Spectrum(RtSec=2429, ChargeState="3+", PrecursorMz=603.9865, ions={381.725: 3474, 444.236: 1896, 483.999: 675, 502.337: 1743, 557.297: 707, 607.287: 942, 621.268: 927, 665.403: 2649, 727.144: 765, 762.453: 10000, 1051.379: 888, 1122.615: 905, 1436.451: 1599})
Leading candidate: AEQYLADSGIPYTIIR - toss-up, 60%
Precursor neutral mass: 1808.938 Da
Assigned peaks: 381.725 -> y6 2+ | 502.337 -> y4 | 665.403 -> y5 | 762.453 -> y6

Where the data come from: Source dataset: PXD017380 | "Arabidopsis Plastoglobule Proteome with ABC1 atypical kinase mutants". Organism(s): Arabidopsis thaliana. For digestion, trypsin was used. MS used: Q Exactive.